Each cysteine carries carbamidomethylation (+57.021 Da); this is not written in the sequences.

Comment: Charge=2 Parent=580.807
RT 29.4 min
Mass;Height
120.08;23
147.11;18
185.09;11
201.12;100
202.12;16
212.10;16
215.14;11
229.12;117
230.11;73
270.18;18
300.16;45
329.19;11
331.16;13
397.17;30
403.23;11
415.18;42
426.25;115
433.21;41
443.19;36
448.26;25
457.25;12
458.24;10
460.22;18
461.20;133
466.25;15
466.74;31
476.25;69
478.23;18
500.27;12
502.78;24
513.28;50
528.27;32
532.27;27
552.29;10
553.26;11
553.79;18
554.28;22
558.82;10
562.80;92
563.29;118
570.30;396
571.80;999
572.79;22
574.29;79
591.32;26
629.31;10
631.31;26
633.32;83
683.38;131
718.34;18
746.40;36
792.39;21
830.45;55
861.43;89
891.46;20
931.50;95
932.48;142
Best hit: QTTFLGSPGPR (0.99)
PTMs: none | Molecular formula: C51H81N15O16 | Theoretical neutral mass: 1159.5986 Da | Cleavages seen: 6 of 10 | Precursor neutral mass: 1159.599 Da
Interpreted peaks: 426.25: y4 | 513.28: y5 +S | 570.30: y6 +G | 683.38: y7 +L | 830.45: y8 +F | 931.50: y9 +T | 466.25: y9^2+ | 230.11: b2 +QT | 331.16: b3 +T | 478.23: b4 +F | 591.32: b5 +L | 552.29: y6-18 | 457.25: y9-18^2+ | 212.10: b2-18 | 460.22: b4-18 | 461.20: b4-17 | 574.29: b5-17 | 631.31: b6-17 | 718.34: b7-17 | 202.12: a2 | 571.80: precursor-18^2+ | 185.09: internal SP | 120.08: imm(F)

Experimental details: Experimental condition: run type: standard. Ions fragmented via HCD. The peptides are synthetic standards.